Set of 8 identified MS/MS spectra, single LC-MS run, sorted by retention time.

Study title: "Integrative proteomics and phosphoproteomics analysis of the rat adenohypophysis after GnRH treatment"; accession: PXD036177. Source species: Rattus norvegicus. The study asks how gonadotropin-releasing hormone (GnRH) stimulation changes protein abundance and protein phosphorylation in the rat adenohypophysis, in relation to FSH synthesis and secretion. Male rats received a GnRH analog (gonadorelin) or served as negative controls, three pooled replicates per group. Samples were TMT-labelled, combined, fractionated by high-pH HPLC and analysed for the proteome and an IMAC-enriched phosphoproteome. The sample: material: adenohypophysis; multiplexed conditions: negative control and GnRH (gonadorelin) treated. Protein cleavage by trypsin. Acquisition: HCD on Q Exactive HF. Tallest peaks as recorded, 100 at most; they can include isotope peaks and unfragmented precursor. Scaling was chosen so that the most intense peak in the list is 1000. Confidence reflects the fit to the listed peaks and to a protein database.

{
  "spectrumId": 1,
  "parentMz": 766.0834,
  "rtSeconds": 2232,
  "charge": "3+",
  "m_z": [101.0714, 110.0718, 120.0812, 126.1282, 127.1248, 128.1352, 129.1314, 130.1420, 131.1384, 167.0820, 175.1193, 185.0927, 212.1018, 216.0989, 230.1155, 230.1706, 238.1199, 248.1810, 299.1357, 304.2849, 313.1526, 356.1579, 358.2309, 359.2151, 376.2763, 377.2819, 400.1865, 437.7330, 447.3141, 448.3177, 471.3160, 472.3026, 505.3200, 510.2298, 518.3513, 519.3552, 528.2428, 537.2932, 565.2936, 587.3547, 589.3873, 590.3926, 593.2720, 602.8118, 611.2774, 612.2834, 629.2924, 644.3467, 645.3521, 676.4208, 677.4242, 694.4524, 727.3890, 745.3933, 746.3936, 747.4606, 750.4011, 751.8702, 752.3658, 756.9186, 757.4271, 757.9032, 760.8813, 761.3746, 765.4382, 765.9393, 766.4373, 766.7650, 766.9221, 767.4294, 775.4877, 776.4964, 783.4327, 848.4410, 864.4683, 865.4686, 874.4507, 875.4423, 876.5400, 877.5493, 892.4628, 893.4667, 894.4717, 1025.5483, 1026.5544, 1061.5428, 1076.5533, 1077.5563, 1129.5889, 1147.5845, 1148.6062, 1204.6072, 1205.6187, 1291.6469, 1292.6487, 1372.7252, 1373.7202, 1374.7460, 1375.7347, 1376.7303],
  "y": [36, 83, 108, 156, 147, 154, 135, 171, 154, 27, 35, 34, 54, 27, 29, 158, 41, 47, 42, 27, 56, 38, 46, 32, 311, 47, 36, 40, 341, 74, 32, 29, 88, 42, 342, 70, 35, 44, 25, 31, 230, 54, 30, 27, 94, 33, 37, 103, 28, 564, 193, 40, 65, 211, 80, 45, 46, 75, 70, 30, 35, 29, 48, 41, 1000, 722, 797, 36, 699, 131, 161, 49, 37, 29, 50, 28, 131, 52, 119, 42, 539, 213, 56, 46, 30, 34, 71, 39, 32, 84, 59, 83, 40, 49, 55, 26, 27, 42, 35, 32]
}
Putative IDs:
#1 (+229.16)-EEGVTFPSAGSQTVSAAAK(+229.16) at M+1, 99%
Explained intensity: 54%
From protein: Signal transducing adapter molecule 2 (Stam2, Q5XHY7)
Residues: 138-156
Precursor neutral mass: 2295.228 Da (M+1 peak)
Residues the ladder does not order: E2-V4, P7-S8
Peak assignments: 101.0714 -> Imm-Q, 120.0812 -> Imm-F, 126.1282 -> reporter, 127.1248 -> reporter, 128.1352 -> reporter, 129.1314 -> reporter, 130.1420 -> reporter, 131.1384 -> reporter, 167.0820 -> int. PS-H2O, 185.0927 -> int. PS, 212.1018 -> int. QT-H2O, 216.0989 -> int. SQ, 230.1155 -> int. QT, 230.1706 -> intact tag, 313.1526 -> int. PSAG, 359.2151 -> b1, 376.2763 -> y1, 377.2819 -> y1 iso1, 400.1865 -> int. PSAGS, 447.3141 -> y2, 448.3177 -> y2 iso1, 518.3513 -> y3, 519.3552 -> y3 iso1, 528.2428 -> int. PSAGSQ, 589.3873 -> y4, 590.3926 -> y4 iso1, 644.3467 -> b4, 645.3521 -> b4 iso1, 676.4208 -> y5, 677.4242 -> y5 iso1, 727.3890 -> b5-H2O, 745.3933 -> b5, 746.3936 -> b5 iso1, 775.4877 -> y6, 776.4964 -> y6 iso1, 864.4683 -> a6, 865.4686 -> a6 iso1, 874.4507 -> b6-H2O, 876.5400 -> y7, 877.5493 -> y7 iso1, 892.4628 -> b6, 893.4667 -> b6 iso1, 894.4717 -> b6 iso2, 1076.5533 -> b8, 1077.5563 -> b8 iso1, 1129.5889 -> b9-H2O, 1147.5845 -> b9, 1204.6072 -> b10, 1205.6187 -> b10 iso1, 1291.6469 -> b11, 1292.6487 -> b11 iso1

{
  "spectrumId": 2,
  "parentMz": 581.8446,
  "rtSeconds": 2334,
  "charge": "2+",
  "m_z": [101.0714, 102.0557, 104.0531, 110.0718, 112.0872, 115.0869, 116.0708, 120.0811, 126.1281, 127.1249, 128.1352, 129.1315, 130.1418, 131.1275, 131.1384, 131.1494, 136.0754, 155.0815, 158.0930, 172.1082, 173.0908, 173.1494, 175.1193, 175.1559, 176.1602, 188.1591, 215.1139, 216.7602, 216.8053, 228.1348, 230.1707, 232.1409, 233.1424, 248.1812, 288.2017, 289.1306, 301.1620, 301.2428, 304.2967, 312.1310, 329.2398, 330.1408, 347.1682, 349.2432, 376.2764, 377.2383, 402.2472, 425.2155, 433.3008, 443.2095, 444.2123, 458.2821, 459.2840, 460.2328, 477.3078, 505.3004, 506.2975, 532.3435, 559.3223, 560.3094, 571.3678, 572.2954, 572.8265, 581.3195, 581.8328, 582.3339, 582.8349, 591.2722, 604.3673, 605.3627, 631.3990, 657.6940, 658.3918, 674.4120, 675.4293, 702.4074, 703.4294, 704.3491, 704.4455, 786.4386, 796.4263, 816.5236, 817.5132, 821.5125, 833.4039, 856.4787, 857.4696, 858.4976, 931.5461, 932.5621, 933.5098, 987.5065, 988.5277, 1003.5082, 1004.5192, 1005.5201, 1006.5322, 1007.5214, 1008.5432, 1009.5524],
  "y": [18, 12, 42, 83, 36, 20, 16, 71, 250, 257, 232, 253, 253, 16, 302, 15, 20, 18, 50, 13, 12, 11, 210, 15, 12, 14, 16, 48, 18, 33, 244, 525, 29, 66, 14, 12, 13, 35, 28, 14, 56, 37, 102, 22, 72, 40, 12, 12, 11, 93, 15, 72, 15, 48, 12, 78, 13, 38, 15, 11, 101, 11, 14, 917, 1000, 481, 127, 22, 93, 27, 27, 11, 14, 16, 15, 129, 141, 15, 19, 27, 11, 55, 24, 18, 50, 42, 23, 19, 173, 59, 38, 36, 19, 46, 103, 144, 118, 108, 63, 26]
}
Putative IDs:
#1 (+229.16)-FQVVIN(+0.98)GR, 99%
Explained intensity: 42%
From protein: Double-stranded RNA-specific adenosine deaminase (Adar, P55266)
Residues: 487-494
Precursor neutral mass: 1161.675 Da
Residues the ladder does not order: none
Peak assignments: 101.0714 -> Imm-Q, 112.0872 -> Imm-R-NH3, 120.0811 -> Imm-F, 126.1281 -> reporter, 127.1249 -> reporter, 128.1352 -> reporter, 129.1315 -> reporter, 130.1418 -> reporter, 131.1384 -> reporter, 131.1494 -> reporter, 158.0930 -> y1-NH3, 175.1193 -> y1, 215.1139 -> y2-NH3, 230.1707 -> intact tag, 232.1409 -> y2, 233.1424 -> y2 iso1, 330.1408 -> y3-NH3, 347.1682 -> y3, 349.2432 -> a1, 377.2383 -> b1, 477.3078 -> a2, 505.3004 -> b2, 559.3223 -> y5, 604.3673 -> b3, 658.3918 -> y6, 703.4294 -> b4, 786.4386 -> y7, 816.5236 -> b5, 931.5461 -> b6

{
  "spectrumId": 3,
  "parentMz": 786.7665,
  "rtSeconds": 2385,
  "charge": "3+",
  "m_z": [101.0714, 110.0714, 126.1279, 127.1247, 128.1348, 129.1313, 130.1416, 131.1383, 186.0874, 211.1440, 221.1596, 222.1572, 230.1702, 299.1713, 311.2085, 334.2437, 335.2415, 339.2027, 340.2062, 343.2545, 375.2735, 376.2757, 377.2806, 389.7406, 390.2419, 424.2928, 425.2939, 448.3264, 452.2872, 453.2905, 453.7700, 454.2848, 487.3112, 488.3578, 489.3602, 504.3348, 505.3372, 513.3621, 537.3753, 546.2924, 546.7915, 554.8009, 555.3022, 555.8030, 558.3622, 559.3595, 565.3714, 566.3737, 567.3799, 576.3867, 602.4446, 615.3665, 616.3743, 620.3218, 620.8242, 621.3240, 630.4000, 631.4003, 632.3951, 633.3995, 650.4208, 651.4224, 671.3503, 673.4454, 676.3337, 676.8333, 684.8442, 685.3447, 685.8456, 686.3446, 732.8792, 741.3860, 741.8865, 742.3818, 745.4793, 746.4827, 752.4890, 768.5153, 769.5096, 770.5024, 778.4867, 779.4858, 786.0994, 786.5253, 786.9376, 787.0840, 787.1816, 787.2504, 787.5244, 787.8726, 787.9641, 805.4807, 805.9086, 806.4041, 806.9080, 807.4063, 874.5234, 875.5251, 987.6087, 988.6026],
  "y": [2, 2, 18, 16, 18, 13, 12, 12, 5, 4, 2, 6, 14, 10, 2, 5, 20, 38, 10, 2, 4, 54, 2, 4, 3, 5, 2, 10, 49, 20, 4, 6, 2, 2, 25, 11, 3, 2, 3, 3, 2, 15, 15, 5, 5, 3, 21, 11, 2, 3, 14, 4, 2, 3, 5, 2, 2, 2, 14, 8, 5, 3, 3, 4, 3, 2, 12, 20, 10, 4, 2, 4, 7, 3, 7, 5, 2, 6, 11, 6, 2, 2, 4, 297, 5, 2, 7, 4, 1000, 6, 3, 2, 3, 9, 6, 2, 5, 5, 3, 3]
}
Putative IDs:
#1 (+229.16)-LLGHQQSDMELEIQQK(+229.16) at M+3, 99%
Explained intensity: 19%
Precursor neutral mass: 2357.278 Da (M+3 peak)
Residues the ladder does not order: L2-G3, S7-D8
Peak assignments: 101.0714 -> Imm-Q, 110.0714 -> Imm-H, 126.1279 -> reporter, 127.1247 -> reporter, 128.1348 -> reporter, 129.1313 -> reporter, 130.1416 -> reporter, 131.1383 -> reporter, 230.1702 -> intact tag, 343.2545 -> b1, 376.2757 -> y1, 377.2806 -> y1 iso1, 389.7406 -> b5++, 390.2419 -> b5++ iso1, 453.7700 -> b6++, 487.3112 -> y2-NH3, 504.3348 -> y2, 505.3372 -> y2 iso1, 513.3621 -> b3, 546.2924 -> b8-NH3++, 546.7915 -> b8-NH3++ iso1, 554.8009 -> b8++, 555.3022 -> b8++ iso1, 555.8030 -> b8++ iso2, 615.3665 -> y3-NH3, 616.3743 -> y3-NH3 iso1, 620.3218 -> b9++, 620.8242 -> b9++ iso1, 621.3240 -> b9++ iso2, 632.3951 -> y3, 633.3995 -> y3 iso1, 650.4208 -> b4, 651.4224 -> b4 iso1, 676.3337 -> b10-NH3++, 676.8333 -> b10-NH3++ iso1, 684.8442 -> b10++, 685.3447 -> b10++ iso1, 685.8456 -> b10++ iso2, 686.3446 -> b10++ iso3, 732.8792 -> b11-NH3++, 741.3860 -> b11++, 741.8865 -> b11++ iso1, 742.3818 -> b11++ iso2, 745.4793 -> y4, 746.4827 -> y4 iso1, 778.4867 -> b5, 779.4858 -> b5 iso1, 805.9086 -> b12++, 806.4041 -> b12++ iso1, 806.9080 -> b12++ iso2, 807.4063 -> b12++ iso3, 874.5234 -> y5, 875.5251 -> y5 iso1, 987.6087 -> y6

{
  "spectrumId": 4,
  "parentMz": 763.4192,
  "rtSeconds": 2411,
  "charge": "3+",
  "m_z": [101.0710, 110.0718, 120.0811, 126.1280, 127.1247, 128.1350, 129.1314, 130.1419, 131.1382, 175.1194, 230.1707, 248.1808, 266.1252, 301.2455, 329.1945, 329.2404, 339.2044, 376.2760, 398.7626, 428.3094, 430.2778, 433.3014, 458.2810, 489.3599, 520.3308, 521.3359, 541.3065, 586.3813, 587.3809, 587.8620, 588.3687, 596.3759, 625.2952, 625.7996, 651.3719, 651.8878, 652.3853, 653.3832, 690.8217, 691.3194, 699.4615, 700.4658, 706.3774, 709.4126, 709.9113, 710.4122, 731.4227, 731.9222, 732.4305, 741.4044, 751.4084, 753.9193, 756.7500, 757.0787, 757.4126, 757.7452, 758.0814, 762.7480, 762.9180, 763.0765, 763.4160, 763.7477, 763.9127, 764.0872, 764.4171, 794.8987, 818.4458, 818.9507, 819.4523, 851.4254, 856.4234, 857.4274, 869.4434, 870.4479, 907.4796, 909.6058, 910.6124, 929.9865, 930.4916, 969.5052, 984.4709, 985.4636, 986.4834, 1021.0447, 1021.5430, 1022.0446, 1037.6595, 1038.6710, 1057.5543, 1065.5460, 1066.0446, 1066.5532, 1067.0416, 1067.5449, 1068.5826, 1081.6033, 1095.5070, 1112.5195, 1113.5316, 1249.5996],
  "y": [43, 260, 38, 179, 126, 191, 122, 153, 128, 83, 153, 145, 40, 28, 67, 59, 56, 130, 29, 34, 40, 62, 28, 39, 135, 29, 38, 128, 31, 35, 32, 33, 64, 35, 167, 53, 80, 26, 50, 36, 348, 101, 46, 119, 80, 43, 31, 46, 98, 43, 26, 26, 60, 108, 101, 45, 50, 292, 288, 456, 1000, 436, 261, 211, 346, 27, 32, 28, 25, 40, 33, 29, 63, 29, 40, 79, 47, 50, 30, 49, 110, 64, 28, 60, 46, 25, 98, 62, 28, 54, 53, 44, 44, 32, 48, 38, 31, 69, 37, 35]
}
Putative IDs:
#1 (+229.16)-VEAPDVEVHGPDWHLK(+229.16) at M+2, 99%
Explained intensity: 46%
From protein: AHNAK nucleoprotein (Ahnak, A0ABK0LFP9)
Residues: 1643-1658
Precursor neutral mass: 2287.236 Da (M+2 peak)
Residues the ladder does not order: A3-D5, V6-E7, G10-H14
Peak assignments: 110.0718 -> Imm-H, 126.1280 -> reporter, 127.1247 -> reporter, 128.1350 -> reporter, 129.1314 -> reporter, 130.1419 -> reporter, 131.1382 -> reporter, 230.1707 -> intact tag, 301.2455 -> a1, 329.2404 -> b1, 376.2760 -> y1, 458.2810 -> b2, 489.3599 -> y2, 541.3065 -> y7++, 741.4044 -> b5, 756.7500 -> p-H2O+++, 757.0787 -> p-NH3+++, 757.4126 -> p-NH3+++ iso1, 757.7452 -> p-NH3+++ iso2, 758.0814 -> p-NH3+++ iso3, 762.7480 -> p+++, 763.0765 -> p+++ iso1, 763.4160 -> p+++ iso2, 763.7477 -> p+++ iso3, 969.5052 -> b7, 1068.5826 -> b8, 1081.6033 -> y7

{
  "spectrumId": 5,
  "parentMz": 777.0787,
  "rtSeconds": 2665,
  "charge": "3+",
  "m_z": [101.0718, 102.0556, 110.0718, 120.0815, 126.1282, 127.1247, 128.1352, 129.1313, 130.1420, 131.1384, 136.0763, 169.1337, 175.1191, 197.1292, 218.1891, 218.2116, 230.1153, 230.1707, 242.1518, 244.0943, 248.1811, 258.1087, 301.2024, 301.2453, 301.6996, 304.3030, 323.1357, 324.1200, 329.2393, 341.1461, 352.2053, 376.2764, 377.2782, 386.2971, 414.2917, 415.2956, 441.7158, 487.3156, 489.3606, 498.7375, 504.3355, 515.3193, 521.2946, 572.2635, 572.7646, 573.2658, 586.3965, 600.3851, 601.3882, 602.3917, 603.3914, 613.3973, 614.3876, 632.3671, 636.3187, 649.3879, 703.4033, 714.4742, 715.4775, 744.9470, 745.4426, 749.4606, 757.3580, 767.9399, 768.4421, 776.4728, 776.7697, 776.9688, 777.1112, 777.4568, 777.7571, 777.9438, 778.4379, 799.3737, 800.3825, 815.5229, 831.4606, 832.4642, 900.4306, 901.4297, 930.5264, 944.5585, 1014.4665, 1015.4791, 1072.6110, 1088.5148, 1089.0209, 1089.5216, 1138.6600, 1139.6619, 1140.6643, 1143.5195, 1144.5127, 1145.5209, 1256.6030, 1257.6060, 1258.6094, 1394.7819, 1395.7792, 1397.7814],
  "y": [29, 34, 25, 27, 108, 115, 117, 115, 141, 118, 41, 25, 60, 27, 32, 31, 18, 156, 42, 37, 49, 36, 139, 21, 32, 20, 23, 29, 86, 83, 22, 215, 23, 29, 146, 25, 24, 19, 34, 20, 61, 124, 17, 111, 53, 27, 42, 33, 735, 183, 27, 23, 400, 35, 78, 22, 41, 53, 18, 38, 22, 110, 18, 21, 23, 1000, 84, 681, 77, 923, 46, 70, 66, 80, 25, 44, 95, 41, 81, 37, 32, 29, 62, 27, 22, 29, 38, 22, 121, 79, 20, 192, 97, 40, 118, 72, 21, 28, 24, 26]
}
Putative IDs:
#1 (+229.16)-YQDYTNELQETLPQK(+229.16) at M+1, 99%
Explained intensity: 38%
From protein: Serine/threonine-protein kinase TBK1 (Tbk1, D4A7D3)
Residues: 647-661
Precursor neutral mass: 2328.214 Da (M+1 peak)
Residues the ladder does not order: Y1-Q2
Peak assignments: 101.0718 -> Imm-Q, 102.0556 -> Imm-E, 126.1282 -> reporter, 127.1247 -> reporter, 128.1352 -> reporter, 129.1313 -> reporter, 130.1420 -> reporter, 131.1384 -> reporter, 136.0763 -> Imm-Y, 230.1153 -> int. QE-CO, 230.1707 -> intact tag, 242.1518 -> int. LQ, 244.0943 -> int. QD, 258.1087 -> int. QE, 301.2024 -> y3++, 376.2764 -> y1, 377.2782 -> y1 iso1, 487.3156 -> y2-NH3, 504.3355 -> y2, 521.2946 -> b2, 601.3882 -> y3, 602.3917 -> y3 iso1, 603.3914 -> y3 iso2, 636.3187 -> b3, 714.4742 -> y4, 715.4775 -> y4 iso1, 799.3737 -> b4, 800.3825 -> b4 iso1, 815.5229 -> y5, 900.4306 -> b5, 901.4297 -> b5 iso1, 944.5585 -> y6, 1014.4665 -> b6, 1072.6110 -> y7, 1143.5195 -> b7, 1256.6030 -> b8, 1257.6060 -> b8 iso1, 1258.6094 -> b8 iso2

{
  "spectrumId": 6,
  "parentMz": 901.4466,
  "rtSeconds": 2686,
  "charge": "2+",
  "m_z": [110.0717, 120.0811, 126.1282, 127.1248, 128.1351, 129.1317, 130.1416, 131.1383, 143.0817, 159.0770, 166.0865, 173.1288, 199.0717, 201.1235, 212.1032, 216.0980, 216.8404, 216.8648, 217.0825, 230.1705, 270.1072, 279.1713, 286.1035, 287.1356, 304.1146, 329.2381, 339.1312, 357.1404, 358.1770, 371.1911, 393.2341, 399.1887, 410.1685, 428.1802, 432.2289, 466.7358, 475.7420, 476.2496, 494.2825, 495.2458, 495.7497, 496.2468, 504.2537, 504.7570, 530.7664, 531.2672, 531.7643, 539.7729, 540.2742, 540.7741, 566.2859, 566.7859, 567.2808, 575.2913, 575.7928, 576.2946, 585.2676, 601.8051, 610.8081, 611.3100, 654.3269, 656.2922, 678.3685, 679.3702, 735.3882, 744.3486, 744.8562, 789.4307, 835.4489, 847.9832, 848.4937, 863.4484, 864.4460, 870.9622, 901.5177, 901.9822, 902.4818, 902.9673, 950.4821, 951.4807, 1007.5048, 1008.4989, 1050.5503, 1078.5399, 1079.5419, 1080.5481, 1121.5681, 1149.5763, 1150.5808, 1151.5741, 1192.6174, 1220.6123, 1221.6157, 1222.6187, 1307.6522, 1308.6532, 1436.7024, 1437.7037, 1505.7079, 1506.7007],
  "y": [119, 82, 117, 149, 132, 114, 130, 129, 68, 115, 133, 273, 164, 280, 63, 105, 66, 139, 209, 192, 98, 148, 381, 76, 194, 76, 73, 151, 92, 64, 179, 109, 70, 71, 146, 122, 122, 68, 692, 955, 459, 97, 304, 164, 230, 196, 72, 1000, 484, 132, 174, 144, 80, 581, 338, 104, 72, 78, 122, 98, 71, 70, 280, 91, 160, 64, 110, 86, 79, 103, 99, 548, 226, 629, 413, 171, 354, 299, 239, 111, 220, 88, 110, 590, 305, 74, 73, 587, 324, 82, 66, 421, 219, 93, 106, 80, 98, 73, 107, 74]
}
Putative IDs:
#1 (+229.16)-YTPSGQSGAAASESLF, 99%
Explained intensity: 47%
Precursor neutral mass: 1800.879 Da
Residues the ladder does not order: P3-S4, E13-S14
Peak assignments: 120.0811 -> Imm-F, 126.1282 -> reporter, 127.1248 -> reporter, 128.1351 -> reporter, 129.1317 -> reporter, 130.1416 -> reporter, 131.1383 -> reporter, 166.0865 -> y1, 216.0980 -> int. SGA, 230.1705 -> intact tag, 279.1713 -> y2, 286.1035 -> int. SES-H2O, 287.1356 -> int. SGAA, 304.1146 -> int. SES, 393.2341 -> b1, 494.2825 -> b2, 495.2458 -> y4, 496.2468 -> y4 iso1, 678.3685 -> b4, 679.3702 -> b4 iso1, 735.3882 -> b5, 835.4489 -> a6, 863.4484 -> b6, 864.4460 -> b6 iso1, 950.4821 -> b7, 951.4807 -> b7 iso1, 1007.5048 -> b8, 1050.5503 -> a9, 1078.5399 -> b9, 1079.5419 -> b9 iso1, 1080.5481 -> b9 iso2, 1149.5763 -> b10, 1150.5808 -> b10 iso1, 1151.5741 -> b10 iso2, 1192.6174 -> a11, 1220.6123 -> b11, 1221.6157 -> b11 iso1, 1222.6187 -> b11 iso2, 1307.6522 -> b12, 1308.6532 -> b12 iso1, 1505.7079 -> b14-H2O, 1506.7007 -> b14-H2O iso1

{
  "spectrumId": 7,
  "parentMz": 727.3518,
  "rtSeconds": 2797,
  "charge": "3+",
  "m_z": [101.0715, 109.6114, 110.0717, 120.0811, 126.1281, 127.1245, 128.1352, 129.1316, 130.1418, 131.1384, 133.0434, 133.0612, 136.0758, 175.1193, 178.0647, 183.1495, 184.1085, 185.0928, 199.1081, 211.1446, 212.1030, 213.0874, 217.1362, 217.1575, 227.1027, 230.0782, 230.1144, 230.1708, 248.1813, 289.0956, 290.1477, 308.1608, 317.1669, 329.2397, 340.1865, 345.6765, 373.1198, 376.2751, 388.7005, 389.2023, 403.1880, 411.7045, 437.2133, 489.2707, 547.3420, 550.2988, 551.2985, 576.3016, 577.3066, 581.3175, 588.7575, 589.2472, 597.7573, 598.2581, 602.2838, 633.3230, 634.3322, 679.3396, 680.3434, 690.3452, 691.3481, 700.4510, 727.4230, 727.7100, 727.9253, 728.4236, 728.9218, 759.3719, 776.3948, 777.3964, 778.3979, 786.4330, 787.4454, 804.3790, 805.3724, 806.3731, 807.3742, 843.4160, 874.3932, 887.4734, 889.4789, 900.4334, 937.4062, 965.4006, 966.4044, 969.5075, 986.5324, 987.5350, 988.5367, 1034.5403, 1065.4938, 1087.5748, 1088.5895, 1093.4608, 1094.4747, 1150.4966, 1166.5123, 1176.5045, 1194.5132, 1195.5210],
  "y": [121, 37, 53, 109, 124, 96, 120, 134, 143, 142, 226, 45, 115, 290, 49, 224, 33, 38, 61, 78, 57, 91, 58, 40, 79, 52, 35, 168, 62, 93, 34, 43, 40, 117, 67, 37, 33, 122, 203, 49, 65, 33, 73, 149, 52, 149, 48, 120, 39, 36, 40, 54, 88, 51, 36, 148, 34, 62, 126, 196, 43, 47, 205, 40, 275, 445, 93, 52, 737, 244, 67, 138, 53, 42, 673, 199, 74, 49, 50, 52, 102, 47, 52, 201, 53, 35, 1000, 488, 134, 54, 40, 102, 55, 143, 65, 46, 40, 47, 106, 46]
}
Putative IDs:
#1 (+229.16)-VC(+57.02)SGGDC(+57.02)QTPLPELFDR, 99%
Explained intensity: 72%
From protein: Prolactin (Prl, P01237)
Residues: 32-48
Precursor neutral mass: 2179.034 Da
Residues the ladder does not order: none
Peak assignments: 101.0715 -> Imm-Q, 120.0811 -> Imm-F, 126.1281 -> reporter, 127.1245 -> reporter, 128.1352 -> reporter, 129.1316 -> reporter, 130.1418 -> reporter, 131.1384 -> reporter, 133.0434 -> Imm-C(cam), 175.1193 -> y1, 183.1495 -> int. PL-CO, 199.1081 -> int. TP, 211.1446 -> int. PL, 212.1030 -> int. QT-H2O, 227.1027 -> int. PE, 230.0782 -> int. GGD, 230.1144 -> int. QT, 230.1708 -> intact tag, 289.0956 -> int. C(+57.02)Q, 290.1477 -> y2, 329.2397 -> b1, 340.1865 -> int. LPE, 388.7005 -> y6++, 389.2023 -> y6++ iso1, 437.2133 -> y3, 489.2707 -> b2, 550.2988 -> y4, 551.2985 -> y4 iso1, 576.3016 -> b3, 577.3066 -> b3 iso1, 602.2838 -> int. PELFD, 633.3230 -> b4, 634.3322 -> b4 iso1, 679.3396 -> y5, 690.3452 -> b5, 691.3481 -> b5 iso1, 759.3719 -> y6-NH3, 776.3948 -> y6, 777.3964 -> y6 iso1, 778.3979 -> y6 iso2, 805.3724 -> b6, 806.3731 -> b6 iso1, 807.3742 -> b6 iso2, 889.4789 -> y7, 937.4062 -> a7, 965.4006 -> b7, 966.4044 -> b7 iso1, 969.5075 -> y8-NH3, 986.5324 -> y8, 987.5350 -> y8 iso1, 988.5367 -> y8 iso2, 1087.5748 -> y9, 1093.4608 -> b8, 1166.5123 -> a9, 1176.5045 -> b9-H2O, 1194.5132 -> b9, 1195.5210 -> b9 iso1

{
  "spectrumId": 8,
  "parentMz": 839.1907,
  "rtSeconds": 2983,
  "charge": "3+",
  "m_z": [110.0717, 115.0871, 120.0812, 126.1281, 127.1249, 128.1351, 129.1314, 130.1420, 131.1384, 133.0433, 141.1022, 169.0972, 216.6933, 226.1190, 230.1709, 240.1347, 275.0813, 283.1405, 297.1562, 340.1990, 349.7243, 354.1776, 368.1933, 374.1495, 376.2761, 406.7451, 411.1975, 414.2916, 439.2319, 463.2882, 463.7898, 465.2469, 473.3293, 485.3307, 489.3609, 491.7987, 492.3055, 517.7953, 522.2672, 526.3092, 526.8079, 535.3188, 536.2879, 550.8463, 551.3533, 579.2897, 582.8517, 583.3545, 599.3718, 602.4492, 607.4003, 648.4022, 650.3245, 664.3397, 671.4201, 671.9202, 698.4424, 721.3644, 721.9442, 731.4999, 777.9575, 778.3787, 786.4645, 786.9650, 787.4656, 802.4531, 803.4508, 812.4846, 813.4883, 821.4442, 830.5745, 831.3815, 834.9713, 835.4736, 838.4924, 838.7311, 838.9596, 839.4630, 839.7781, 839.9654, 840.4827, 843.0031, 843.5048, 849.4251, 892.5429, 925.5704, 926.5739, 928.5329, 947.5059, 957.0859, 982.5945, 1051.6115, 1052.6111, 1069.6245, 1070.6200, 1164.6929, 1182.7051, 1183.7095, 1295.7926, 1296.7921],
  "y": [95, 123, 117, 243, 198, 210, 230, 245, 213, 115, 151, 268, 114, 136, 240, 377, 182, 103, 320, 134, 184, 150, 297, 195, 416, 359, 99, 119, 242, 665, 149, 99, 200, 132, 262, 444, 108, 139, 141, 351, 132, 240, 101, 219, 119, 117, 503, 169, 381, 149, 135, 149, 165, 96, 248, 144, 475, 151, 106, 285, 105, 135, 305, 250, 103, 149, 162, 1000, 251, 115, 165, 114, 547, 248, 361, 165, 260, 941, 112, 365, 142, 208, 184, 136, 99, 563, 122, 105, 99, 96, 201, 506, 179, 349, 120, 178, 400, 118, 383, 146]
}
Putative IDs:
#1 (+229.16)-K(+229.16)ISNAQLQTELVEILK(+229.16) at M+1, 90%
Explained intensity: 21%
From protein: Cullin-5 (Cul5, Q9JJ31)
Residues: 728-743
Precursor neutral mass: 2514.550 Da (M+1 peak)
Residues the ladder does not order: K1-Q6, L7-Q8
Peak assignments: 126.1281 -> reporter, 127.1249 -> reporter, 128.1351 -> reporter, 129.1314 -> reporter, 130.1420 -> reporter, 131.1384 -> reporter, 230.1709 -> intact tag, 376.2761 -> y1, 489.3609 -> y2, 550.8463 -> b6++, 551.3533 -> b6++ iso1, 602.4492 -> y3, 671.4201 -> b8++, 671.9202 -> b8++ iso1, 721.9442 -> b9++, 731.4999 -> y4, 777.9575 -> b10-NH3++, 786.4645 -> b10++, 786.9650 -> b10++ iso1, 787.4656 -> b10++ iso2, 843.0031 -> b11++, 843.5048 -> b11++ iso1, 892.5429 -> b12++